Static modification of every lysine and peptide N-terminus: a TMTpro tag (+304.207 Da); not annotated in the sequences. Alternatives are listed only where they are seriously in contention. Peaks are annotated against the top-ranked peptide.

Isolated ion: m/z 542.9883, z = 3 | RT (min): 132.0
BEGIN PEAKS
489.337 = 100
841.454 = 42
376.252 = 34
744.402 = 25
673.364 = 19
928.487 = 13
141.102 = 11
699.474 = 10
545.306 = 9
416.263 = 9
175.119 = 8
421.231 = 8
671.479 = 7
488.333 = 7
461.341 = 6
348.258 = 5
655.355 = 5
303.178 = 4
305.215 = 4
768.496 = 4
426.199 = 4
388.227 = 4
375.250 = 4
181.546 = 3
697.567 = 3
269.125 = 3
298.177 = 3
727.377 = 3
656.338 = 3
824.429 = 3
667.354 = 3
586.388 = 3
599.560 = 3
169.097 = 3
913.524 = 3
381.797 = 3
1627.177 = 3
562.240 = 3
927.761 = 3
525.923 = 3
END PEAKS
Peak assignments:
- y1+ +R, 175.119
- y2+ +Q, 303.178
- y3+ +L, 416.263
- y4+ +E, 545.306
- y5+ +Q, 673.364
- y6+ +A, 744.402
- y7+ +P, 841.454
- y7++, 421.231
- y8+ +S, 928.487
- b1+ +A, 376.252
- b2+ +L, 489.337
- b3+ +P, 586.388
- b4+ +L, 699.474
- y5-H2O+, 655.355
- y5-NH3+, 656.338
- y6-NH3+, 727.377
- y7-NH3+, 824.429
- b5-H2O+, 768.496
- a1+, 348.258
- a2+, 461.341
- a4+, 671.479
- internal PA-CO, 141.102
- internal PA, 169.097
- internal PLS, 298.177
- internal PAQE, 426.199
- tag ion, 305.215
Rank 1: ALPLSPAQELQR
Reliability: secure
Other possibilities: none in contention
Molecular formula: C66[13C]7H124N18[15N]2O21
Monoisotopic mass: 1625.9425 Da
Explained intensity: 88%
Bonds covered: 11 of 11
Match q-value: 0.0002
Protein match: Ras and Rab interactor 1 (Rin1, Q921Q7)
Protein positions: 586-597
Species: Mus musculus
Precursor neutral mass: 1625.943 Da
Stretches of unproven order: none

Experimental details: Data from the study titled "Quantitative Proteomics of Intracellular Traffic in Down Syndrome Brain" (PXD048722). Organism of origin: Mus musculus. Sample conditions: strain: Ts65Dn x B6C3F1 offspring; material: cerebral cortex synaptic fraction; extract: Triton-insoluble synaptic fraction. The proteins had been digested by trypsin. Instrument used: Orbitrap Fusion.